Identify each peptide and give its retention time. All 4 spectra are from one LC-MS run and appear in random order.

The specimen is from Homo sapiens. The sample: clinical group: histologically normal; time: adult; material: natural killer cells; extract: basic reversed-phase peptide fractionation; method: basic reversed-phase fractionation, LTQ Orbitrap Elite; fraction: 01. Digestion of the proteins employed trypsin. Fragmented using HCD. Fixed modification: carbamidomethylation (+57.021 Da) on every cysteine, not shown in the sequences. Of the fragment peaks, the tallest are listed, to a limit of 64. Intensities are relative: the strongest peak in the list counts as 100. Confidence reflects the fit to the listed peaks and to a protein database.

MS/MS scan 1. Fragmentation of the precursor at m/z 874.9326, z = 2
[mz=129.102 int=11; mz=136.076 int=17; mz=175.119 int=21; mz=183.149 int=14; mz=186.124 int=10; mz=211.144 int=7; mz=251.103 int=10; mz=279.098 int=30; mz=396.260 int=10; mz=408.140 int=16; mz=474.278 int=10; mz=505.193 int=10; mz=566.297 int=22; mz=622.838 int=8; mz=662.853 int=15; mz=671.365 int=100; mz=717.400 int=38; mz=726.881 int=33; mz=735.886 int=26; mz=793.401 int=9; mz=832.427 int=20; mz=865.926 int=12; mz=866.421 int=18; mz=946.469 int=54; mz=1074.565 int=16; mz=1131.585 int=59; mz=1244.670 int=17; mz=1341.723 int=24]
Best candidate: YDEPLGKNDGSVNGKR (99%)
Matched peaks: 175.119 is y1, 474.278 is y4, 717.400 is y7, 832.427 is y8, 946.469 is y9, 1074.565 is y10, 1131.585 is y11, 566.297 is y11++, 1244.670 is y12, 622.838 is y12++, 1341.723 is y13, 671.365 is y13++, 735.886 is y14++, 793.401 is y15++, 279.098 is b2, 408.140 is b3, 505.193 is b4, 662.853 is y13-NH3++, 726.881 is y14-H2O++, 251.103 is a2, 865.926 is precursor-H2O++, 866.421 is precursor-NH3++, 183.149 is int. PL-CO, 186.124 is int. GK, 211.144 is int. PL, 396.260 is int. PLGK, 136.076 is Y immonium
tR = 15.4 min

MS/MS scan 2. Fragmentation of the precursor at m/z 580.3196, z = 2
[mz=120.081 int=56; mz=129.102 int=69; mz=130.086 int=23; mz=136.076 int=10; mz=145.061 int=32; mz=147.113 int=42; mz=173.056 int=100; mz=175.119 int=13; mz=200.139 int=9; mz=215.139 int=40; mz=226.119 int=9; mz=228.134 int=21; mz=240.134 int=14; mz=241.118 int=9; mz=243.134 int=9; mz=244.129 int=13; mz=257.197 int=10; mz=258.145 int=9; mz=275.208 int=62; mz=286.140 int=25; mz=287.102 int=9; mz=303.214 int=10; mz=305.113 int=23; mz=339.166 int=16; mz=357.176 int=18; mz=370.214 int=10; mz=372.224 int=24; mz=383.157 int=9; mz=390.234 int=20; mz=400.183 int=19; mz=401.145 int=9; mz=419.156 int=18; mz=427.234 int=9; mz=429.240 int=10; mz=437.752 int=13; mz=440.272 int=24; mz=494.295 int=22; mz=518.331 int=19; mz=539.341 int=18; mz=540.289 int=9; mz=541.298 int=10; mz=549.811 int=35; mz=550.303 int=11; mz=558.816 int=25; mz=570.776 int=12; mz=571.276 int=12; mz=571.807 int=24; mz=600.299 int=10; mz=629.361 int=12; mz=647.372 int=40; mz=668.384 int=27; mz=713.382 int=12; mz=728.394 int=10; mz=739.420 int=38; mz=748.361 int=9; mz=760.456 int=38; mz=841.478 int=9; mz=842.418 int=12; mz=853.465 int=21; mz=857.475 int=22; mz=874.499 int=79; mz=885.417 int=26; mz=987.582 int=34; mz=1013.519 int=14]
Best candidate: [Carbamyl]-ELNLEKDKK (99%)
Matched peaks: 147.113 is y1, 275.208 is y2, 390.234 is y3, 518.331 is y4, 647.372 is y5, 760.456 is y6, 874.499 is y7, 437.752 is y7++, 987.582 is y8, 494.295 is y8++, 173.056 is b1, 286.140 is b2, 400.183 is b3, 1013.519 is b8, 129.102 is y1-H2O, 130.086 is y1-NH3, 257.197 is y2-H2O, 372.224 is y3-H2O, 629.361 is y5-H2O, 857.475 is y7-NH3, 429.240 is y7-NH3++, 383.157 is b3-NH3, 145.061 is a1, 258.145 is a2, 571.807 is precursor-NH3++, 200.139 is int. LN-CO, 215.139 is int. LE-CO, 228.134 is int. LN, 243.134 is int. LE, 244.129 is int. KD, 339.166 is int. NLE-H2O, 357.176 is int. NLE
tR = 16.6 min

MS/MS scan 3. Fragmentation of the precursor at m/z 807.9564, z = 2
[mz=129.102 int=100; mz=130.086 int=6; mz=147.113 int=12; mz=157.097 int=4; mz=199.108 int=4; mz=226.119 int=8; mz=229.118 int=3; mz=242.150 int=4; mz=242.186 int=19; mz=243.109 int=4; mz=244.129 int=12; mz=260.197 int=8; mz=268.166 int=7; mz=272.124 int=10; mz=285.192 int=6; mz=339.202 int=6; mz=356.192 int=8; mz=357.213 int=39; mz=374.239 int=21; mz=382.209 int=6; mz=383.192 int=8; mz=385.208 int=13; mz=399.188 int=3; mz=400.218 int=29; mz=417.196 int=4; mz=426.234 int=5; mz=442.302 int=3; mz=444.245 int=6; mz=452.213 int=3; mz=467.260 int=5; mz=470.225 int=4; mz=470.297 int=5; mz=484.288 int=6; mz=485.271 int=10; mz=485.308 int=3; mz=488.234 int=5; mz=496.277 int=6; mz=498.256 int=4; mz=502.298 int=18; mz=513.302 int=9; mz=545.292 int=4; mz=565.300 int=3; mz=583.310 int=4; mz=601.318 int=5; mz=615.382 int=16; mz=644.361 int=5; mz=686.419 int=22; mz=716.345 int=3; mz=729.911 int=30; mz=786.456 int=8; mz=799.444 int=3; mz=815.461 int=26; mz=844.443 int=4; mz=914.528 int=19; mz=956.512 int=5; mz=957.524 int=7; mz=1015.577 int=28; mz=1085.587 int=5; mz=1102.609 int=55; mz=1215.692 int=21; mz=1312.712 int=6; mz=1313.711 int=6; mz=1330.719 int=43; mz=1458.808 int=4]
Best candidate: [Carbamyl]-IKDLSTVEALQNLK (99%)
Matched peaks: 147.113 is y1, 260.197 is y2, 374.239 is y3, 502.298 is y4, 615.382 is y5, 686.419 is y6, 815.461 is y7, 914.528 is y8, 1015.577 is y9, 1102.609 is y10, 1215.692 is y11, 1330.719 is y12, 1458.808 is y13, 729.911 is y13++, 157.097 is b1, 285.192 is b2, 400.218 is b3, 513.302 is b4, 130.086 is y1-NH3, 242.186 is y2-H2O, 357.213 is y3-NH3, 484.288 is y4-H2O, 485.271 is y4-NH3, 1085.587 is y10-NH3, 1312.712 is y12-H2O, 268.166 is b2-NH3, 382.209 is b3-H2O, 383.192 is b3-NH3, 496.277 is b4-NH3, 583.310 is b5-NH3, 129.102 is a1, 485.308 is a4, 799.444 is precursor-NH3++, 229.118 is int. DL, 242.150 is int. LQ, 243.109 is int. QN, 244.129 is int. KD, 356.192 is int. LQN, 417.196 is int. DLST, 444.245 is int. KDLS, 1313.711 is y12-H2O isotope
tR = 59.9 min

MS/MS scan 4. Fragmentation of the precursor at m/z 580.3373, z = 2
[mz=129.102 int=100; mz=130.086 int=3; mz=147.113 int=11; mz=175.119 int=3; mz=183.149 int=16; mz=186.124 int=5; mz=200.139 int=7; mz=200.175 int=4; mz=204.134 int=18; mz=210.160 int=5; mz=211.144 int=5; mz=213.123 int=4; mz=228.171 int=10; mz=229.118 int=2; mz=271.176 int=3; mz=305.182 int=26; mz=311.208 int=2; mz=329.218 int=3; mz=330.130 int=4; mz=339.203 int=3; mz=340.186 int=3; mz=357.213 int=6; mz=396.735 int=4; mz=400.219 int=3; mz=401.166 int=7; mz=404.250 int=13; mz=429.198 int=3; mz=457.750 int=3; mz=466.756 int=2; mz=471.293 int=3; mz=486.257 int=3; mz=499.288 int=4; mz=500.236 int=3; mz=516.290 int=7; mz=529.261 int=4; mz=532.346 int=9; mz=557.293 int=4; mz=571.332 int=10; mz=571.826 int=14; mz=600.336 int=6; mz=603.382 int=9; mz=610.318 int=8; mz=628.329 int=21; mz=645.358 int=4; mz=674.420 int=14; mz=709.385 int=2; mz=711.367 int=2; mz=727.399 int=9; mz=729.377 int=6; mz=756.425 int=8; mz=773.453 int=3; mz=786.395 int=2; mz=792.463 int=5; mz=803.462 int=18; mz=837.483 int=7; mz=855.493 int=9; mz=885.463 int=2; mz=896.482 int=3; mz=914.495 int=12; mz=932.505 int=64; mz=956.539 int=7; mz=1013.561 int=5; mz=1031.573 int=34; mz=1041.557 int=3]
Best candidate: KVEEAAKVTGK (99%)
Matched peaks: 147.113 is y1, 204.134 is y2, 305.182 is y3, 404.250 is y4, 532.346 is y5, 603.382 is y6, 674.420 is y7, 803.462 is y8, 932.505 is y9, 466.756 is y9++, 1031.573 is y10, 516.290 is y10++, 228.171 is b2, 357.213 is b3, 486.257 is b4, 557.293 is b5, 628.329 is b6, 756.425 is b7, 855.493 is b8, 956.539 is b9, 1013.561 is b10, 129.102 is y1-H2O, 130.086 is y1-NH3, 186.124 is y2-H2O, 914.495 is y9-H2O, 457.750 is y9-H2O++, 210.160 is b2-H2O, 211.144 is b2-NH3, 339.203 is b3-H2O, 340.186 is b3-NH3, 610.318 is b6-H2O, 837.483 is b8-H2O, 200.175 is a2, 329.218 is a3, 600.336 is a6, 571.332 is precursor-H2O++, 571.826 is precursor-NH3++, 200.139 is int. AK, 229.118 is int. VE, 271.176 is int. AAK, 330.130 is int. EEA, 400.219 is int. EAAK, 401.166 is int. EEAA, 429.198 is int. VEEA
tR = 10.1 min